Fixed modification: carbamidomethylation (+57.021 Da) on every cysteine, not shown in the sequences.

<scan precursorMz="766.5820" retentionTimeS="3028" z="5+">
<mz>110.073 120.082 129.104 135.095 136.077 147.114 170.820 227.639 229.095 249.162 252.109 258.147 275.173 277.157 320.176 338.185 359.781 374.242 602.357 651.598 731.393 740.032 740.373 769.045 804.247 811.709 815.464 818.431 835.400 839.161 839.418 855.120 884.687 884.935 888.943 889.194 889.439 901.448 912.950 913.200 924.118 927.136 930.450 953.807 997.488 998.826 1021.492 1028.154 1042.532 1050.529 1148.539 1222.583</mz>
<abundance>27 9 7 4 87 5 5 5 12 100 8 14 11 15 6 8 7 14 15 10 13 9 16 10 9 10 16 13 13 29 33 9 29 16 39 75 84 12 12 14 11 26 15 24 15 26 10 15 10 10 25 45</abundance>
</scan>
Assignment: YISIHNLEASLGVHTYELAMNHLGDMTSEEVVQK - 0.90
PTMs: none
Chemical formula: C167H262N44O55S2
Monoisotopic mass: 3827.8499 Da
Precursor error: +6.2 ppm
Bond coverage: 10 of 33
Protein match: Cathepsin K (CTSK, P43235)
Position in protein: 56-89
Protein's organism: Homo sapiens
Labelled peaks: 147.114: y1; 275.173: y2; 374.242: y3; 602.357: y5; 731.393: y6; 818.431: y7; 1050.529: y9; 1222.583: y11; 953.807: y26^3+; 277.157: b2; 927.136: b25^3+; 129.104: y1-18; 258.147: y2-17; 901.448: y8-18; 1148.539: y10-17; 249.162: a2; 252.109: internal HN; 320.176: internal SIH-18; 338.185: internal SIH; 110.073: H immonium; 136.077: Y immonium

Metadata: Species of origin: Homo sapiens. The enzyme used for digestion was trypsin. The fragmentation method was HCD.